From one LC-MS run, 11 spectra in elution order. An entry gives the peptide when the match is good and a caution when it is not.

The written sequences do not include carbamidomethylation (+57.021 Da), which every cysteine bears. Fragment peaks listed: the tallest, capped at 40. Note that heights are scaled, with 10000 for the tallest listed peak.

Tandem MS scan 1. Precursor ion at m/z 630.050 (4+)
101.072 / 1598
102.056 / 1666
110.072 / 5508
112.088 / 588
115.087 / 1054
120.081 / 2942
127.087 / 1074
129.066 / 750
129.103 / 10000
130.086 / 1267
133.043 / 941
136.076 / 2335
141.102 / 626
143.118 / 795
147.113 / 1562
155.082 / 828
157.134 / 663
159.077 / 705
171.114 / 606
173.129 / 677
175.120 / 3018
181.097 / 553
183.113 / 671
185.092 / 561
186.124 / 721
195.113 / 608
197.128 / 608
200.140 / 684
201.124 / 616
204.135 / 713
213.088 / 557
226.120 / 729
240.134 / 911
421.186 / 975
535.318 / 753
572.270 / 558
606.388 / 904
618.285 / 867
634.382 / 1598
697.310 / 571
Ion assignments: 147.113 y1, 204.135 y2, 421.186 y4, 697.310 y6, 535.318 b4, 634.382 b5, 129.103 y1-H2O, 130.086 y1-NH3, 186.124 y2-H2O, 606.388 a5, 101.072 imm(Q), 102.056 imm(E), 110.072 imm(H), 112.088 imm(R-NH3), 120.081 imm(F), 133.043 imm(C(cam))
Candidate: RHQLVHTGEKPFQ[Deamidated]CTFEGCGK (80%) / RHQLVHTGEKPFQCTFEGCGK at M+1 (5%)
A deamidated peptide is hard to tell from a heavier isotope of the unmodified one.
Observed mass: 2516.171 Da

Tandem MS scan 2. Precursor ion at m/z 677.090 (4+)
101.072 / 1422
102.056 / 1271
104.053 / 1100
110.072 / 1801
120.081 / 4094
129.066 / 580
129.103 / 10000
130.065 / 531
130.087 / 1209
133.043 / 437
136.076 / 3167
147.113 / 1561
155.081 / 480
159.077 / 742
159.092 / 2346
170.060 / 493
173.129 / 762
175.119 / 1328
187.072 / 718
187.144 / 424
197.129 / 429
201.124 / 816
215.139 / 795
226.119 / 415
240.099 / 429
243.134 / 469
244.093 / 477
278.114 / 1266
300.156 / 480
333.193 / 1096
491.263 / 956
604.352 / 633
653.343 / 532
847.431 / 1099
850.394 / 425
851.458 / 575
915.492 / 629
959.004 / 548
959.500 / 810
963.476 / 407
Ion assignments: 147.113 y1, 333.193 y2, 491.263 y4, 604.352 y5, 847.431 y7, 129.103 y1-H2O, 130.087 y1-NH3, 300.156 internal GEL, 101.072 imm(Q), 102.056 imm(E), 104.053 imm(M), 159.092 imm(W)
Candidate: MKGELEQTKDKLEQ[Deamidated]AQNELSAWK (20%) / MKGELEQ[Deamidated]TKDKLEQAQNELSAWK (20%) / MKGELEQTKDKLEQAQ[Deamidated]NELSAWK (15%)
Same sequence; the site is what is uncertain.
Observed mass: 2704.331 Da

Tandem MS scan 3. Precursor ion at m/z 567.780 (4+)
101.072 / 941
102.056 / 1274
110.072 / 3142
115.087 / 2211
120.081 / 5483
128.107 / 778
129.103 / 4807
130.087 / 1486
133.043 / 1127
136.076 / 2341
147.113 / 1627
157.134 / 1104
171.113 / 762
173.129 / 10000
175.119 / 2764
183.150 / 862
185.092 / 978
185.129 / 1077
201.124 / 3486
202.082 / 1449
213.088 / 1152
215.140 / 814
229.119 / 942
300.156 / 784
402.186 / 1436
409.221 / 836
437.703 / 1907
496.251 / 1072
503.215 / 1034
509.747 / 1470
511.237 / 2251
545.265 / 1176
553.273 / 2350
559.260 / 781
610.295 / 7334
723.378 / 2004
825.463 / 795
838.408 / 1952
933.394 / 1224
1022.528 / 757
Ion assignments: 175.119 y1, 409.221 y3, 496.251 y4, 553.273 y5, 610.295 y6, 723.378 y7, 838.408 y8, 1022.528 y10, 201.124 b2, 173.129 a2, 157.134 internal IA-CO, 171.113 internal LG, 185.092 internal PD-CO, 185.129 internal IA, 202.082 internal GGS, 213.088 internal PD, 229.119 internal LD, 300.156 internal ALD, 102.056 imm(E), 120.081 imm(F)
Candidate: SIPDGSEKGDFIALDLGGSSFR (90%)
Modifications: none; Explained intensity: 60%; Taxon: Homo sapiens; Observed mass: 2267.091 Da

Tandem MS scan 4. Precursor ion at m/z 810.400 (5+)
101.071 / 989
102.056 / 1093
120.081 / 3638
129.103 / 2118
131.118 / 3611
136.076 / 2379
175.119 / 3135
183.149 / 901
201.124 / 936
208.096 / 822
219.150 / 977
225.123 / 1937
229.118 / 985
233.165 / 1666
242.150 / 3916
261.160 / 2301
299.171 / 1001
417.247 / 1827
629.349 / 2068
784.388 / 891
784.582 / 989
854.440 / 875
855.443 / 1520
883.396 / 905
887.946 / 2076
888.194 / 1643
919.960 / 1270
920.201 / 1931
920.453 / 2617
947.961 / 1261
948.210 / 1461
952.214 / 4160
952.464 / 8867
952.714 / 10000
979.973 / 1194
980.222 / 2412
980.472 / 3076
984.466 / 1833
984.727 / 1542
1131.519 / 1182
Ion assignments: 175.119 y1, 417.247 y3, 629.349 y11 2+, 242.150 b2, 225.123 b2-NH3, 101.071 imm(Q), 102.056 imm(E), 120.081 imm(F)
Candidate: LQEEMLQREEAEN[Deamidated]TLQSFRQDVDNASLARLDLER (20%) / LQEEMLQ[Deamidated]REEAENTLQSFRQDVDNASLARLDLER (10%) / LQEEMLQREEAENTLQSFRQ[Deamidated]DVDNASLARLDLER (10%) / LQEEMLQREEAENTLQ[Deamidated]SFRQDVDNASLARLDLER (10%)
Same sequence; the site is what is uncertain.
Observed mass: 4046.964 Da

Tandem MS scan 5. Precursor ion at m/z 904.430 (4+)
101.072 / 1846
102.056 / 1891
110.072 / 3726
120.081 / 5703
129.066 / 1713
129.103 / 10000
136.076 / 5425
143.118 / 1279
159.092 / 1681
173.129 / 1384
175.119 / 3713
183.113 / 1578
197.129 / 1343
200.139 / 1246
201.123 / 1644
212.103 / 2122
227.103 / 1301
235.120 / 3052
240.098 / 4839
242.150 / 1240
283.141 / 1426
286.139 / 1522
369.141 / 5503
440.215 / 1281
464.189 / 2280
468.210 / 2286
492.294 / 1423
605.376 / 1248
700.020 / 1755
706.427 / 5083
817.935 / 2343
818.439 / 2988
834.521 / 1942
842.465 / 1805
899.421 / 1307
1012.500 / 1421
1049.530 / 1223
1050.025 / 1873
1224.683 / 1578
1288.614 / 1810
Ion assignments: 175.119 y1, 492.294 y4, 605.376 y5, 706.427 y6, 834.521 y7, 1224.683 y11, 817.935 y15 2+, 1049.530 y19 2+, 700.020 y19 3+, 240.098 b2-NH3, 369.141 b3-NH3, 468.210 b4-NH3, 101.072 a1, 212.103 internal PN, 235.120 internal PH, 283.141 internal PNA, 464.189 internal DPHN, 102.056 imm(E), 110.072 imm(H), 120.081 imm(F), 159.092 imm(W), 818.439 y15 2+ isotope, 1050.025 y19 2+ isotope
Candidate: QQEVETELKMWDPHNDPNAQGDAFKTLFVAR (90%)
Modifications: none; Explained intensity: 62%; Taxon: Homo sapiens; Observed mass: 3613.691 Da

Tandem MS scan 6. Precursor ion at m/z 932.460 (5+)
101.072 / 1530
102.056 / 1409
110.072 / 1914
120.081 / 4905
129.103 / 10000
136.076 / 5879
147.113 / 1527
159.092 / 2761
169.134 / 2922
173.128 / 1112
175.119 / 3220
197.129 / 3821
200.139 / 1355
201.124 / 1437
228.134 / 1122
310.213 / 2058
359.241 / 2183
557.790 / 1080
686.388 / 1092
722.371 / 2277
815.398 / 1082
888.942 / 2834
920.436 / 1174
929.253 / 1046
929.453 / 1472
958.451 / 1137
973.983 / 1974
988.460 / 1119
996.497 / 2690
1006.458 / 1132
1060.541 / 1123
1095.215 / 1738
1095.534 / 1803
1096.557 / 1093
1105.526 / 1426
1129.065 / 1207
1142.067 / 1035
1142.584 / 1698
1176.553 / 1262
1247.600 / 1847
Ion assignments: 175.119 y1, 359.241 y3, 557.790 y10 2+, 722.371 y13 2+, 815.398 y15 2+, 888.942 y16 2+, 996.497 y18 2+, 1060.541 y19 2+, 1142.067 y20 2+, 1006.458 b8, 1105.526 b9, 1176.553 b10, 1247.600 b11, 1096.557 y10-H2O, 988.460 b8-H2O, 173.128 internal LS-CO, 200.139 internal AK, 201.124 internal LS, 228.134 internal NL, 101.072 imm(Q), 102.056 imm(E), 120.081 imm(F), 136.076 imm(Y), 159.092 imm(W)
Candidate: DVRQQYESVAAKNLQEAEEWYKSKFADLSEAANRNNDALR at M+1 (85%)
Modifications: none; Explained intensity: 56%; Taxon: Homo sapiens; Observed mass: 4657.264 Da (M+1 peak)

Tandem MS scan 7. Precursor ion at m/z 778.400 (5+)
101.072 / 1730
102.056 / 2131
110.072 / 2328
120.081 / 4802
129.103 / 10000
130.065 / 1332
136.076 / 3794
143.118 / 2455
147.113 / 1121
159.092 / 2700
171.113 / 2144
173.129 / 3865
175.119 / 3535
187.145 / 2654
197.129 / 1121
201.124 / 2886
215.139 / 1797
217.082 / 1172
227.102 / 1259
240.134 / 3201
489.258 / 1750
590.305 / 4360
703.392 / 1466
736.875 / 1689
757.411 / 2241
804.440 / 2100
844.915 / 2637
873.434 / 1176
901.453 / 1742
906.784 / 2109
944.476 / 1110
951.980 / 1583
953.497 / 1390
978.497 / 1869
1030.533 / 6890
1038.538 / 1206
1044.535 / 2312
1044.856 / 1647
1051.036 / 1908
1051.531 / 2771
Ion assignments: 175.119 y1, 489.258 y3, 590.305 y4, 703.392 y5, 804.440 y6, 1030.533 y8, 873.434 y21 3+, 978.497 y24 3+, 1044.535 y26 3+, 171.113 b2, 757.411 b7, 953.497 b25 3+, 1038.538 b10-H2O, 143.118 a2, 187.145 internal TL-CO, 197.129 internal TL-H2O, 215.139 internal TL, 217.082 internal TD, 227.102 internal PE, 101.072 imm(Q), 102.056 imm(E), 120.081 imm(F), 159.092 imm(W)
Candidate: LGIEKTDPTTLTDEEIN[Deamidated]RFARLDIDPETITWQR (75%) / LGIEKTDPTTLTDEEINRFARLDIDPETITWQR at M+1 (15%)
A deamidated peptide is hard to tell from a heavier isotope of the unmodified one.
Taxon: Homo sapiens; Observed mass: 3886.964 Da

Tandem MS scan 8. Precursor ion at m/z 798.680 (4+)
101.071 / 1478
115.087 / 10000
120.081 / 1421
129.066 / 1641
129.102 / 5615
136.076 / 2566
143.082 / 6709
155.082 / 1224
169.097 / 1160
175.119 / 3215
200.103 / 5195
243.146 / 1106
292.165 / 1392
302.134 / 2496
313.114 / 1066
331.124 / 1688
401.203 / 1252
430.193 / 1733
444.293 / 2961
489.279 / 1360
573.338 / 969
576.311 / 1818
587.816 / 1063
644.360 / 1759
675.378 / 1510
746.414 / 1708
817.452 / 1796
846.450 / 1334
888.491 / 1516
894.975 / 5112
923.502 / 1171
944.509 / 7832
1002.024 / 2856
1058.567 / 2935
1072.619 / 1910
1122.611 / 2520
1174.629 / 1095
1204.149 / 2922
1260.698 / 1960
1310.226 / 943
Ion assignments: 175.119 y1, 444.293 y4, 573.338 y5, 846.450 y7, 1072.619 y9, 894.975 y15 2+, 944.509 y16 2+, 1002.024 y17 2+, 1058.567 y18 2+, 1122.611 y19 2+, 1204.149 y20 2+, 1260.698 y21 2+, 1310.226 y22 2+, 143.082 b2, 200.103 b3, 115.087 a2, 101.071 internal AG-CO, 129.066 internal AG, 169.097 internal PA, 292.165 internal YK, 302.134 internal SDV, 331.124 internal GASD, 401.203 internal SDVV, 136.076 imm(Y)
Candidate: AAGASDVVLYKIDVPANRYDLLCLEGLVR at M+1 (90%)
Modifications: only the fixed ones; Explained intensity: 73%; Taxon: Homo sapiens; Observed mass: 3190.691 Da (M+1 peak)

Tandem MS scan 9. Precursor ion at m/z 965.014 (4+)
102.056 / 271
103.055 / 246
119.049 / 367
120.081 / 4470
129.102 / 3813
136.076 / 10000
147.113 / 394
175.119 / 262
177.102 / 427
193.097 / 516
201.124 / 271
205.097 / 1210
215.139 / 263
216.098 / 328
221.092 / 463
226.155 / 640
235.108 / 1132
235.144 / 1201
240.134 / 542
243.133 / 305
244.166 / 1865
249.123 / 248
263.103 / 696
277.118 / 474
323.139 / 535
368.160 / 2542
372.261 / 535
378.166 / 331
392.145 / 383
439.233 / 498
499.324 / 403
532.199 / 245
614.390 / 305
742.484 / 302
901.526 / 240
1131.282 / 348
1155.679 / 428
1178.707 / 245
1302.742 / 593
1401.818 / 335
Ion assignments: 147.113 y1, 244.166 y2, 372.261 y3, 614.390 y5, 742.484 y6, 1155.679 y10, 1302.742 y11, 1401.818 y12, 205.097 b2, 368.160 b3, 129.102 y1-H2O, 226.155 y2-H2O, 177.102 a2, 193.097 internal GY-CO, 215.139 internal LT, 221.092 internal GY, 235.108 internal DF-CO, 243.133 internal LE, 249.123 internal FE-CO, 263.103 internal DF, 277.118 internal FE, 378.166 internal YVD, 392.145 internal DFE, 499.324 internal KLEK, 102.056 imm(E), 120.081 imm(F), 136.076 imm(Y)
Candidate: FGYVDFESAEDLEKALELTGLKVFGNEIKLEKPK (90%)
Modifications: none; Explained intensity: 86%; Taxon: Homo sapiens; Observed mass: 3856.027 Da

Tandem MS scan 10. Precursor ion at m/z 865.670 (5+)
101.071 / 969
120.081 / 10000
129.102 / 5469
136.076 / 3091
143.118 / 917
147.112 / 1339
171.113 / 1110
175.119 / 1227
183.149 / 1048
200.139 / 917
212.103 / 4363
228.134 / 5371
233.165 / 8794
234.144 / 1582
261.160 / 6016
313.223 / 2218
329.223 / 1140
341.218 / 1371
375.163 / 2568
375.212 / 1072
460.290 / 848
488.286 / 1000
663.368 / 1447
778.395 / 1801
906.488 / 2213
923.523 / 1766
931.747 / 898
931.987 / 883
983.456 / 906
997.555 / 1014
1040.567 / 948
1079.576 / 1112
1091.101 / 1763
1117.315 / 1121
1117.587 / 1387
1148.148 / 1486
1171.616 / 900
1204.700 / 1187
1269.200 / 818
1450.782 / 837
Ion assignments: 147.112 y1, 234.144 y2, 663.368 y7, 778.395 y8, 906.488 y9, 1450.782 y14, 923.523 y18 2+, 1040.567 y20 2+, 1091.101 y21 2+, 261.160 b2, 488.286 b5, 129.102 y1-H2O, 233.165 a2, 460.290 a5, 143.118 internal IG-CO, 171.113 internal IG, 200.139 internal KA, 212.103 internal PN, 228.134 internal LN, 313.223 internal LKA, 341.218 internal IGGL, 375.163 internal PNY, 101.071 imm(Q), 120.081 imm(F), 136.076 imm(Y)
Candidate: LFIGGLPNYLNDDQVKELLTSFGPLKAFNLVKDSATGLSK at M+1 (40%) / LFIGGLPN[Deamidated]YLNDDQVKELLTSFGPLKAFNLVKDSATGLSK (20%) / LFIGGLPNYLN[Deamidated]DDQVKELLTSFGPLKAFNLVKDSATGLSK (20%) / LFIGGLPNYLNDDQ[Deamidated]VKELLTSFGPLKAFNLVKDSATGLSK (10%)
Taxon: Homo sapiens; Observed mass: 4323.314 Da (M+1 peak)

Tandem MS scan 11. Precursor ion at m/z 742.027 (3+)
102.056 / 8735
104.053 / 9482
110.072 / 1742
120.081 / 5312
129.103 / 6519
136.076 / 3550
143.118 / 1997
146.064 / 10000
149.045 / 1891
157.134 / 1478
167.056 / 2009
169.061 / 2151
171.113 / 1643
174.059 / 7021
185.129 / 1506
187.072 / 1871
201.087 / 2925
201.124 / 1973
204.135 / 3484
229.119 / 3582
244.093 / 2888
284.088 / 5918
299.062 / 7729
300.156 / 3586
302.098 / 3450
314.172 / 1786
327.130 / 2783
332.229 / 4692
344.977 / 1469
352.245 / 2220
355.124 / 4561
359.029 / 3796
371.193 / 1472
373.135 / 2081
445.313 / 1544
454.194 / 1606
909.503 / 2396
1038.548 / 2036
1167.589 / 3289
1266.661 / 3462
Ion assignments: 204.135 y2, 332.229 y3, 445.313 y4, 909.503 y8, 1038.548 y9, 1167.589 y10, 1266.661 y11, 174.059 b1, 129.103 y1-H2O, 146.064 a1, 244.093 internal GDA, 284.088 internal EGD-H2O, 300.156 internal AVE, 302.098 internal EGD, 314.172 internal EAI, 371.193 internal AVEA, 373.135 internal EGDA, 102.056 imm(E), 104.053 imm(M), 120.081 imm(F)
Candidate: [Acetyl]-MEGDAVEAIVEESETFIKGK (90%)
Modifications: acetylation on the N-terminus; Explained intensity: 63%; Taxon: Homo sapiens; Observed mass: 2223.059 Da

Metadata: The sample was sourced from Homo sapiens. Recorded for this sample: material: peripheral blood mononuclear cells; treatment: untreated control; extract: nuclear proteins; method: Q Exactive LC-MS/MS. Protease: trypsin. Fragmentation was carried out by HCD.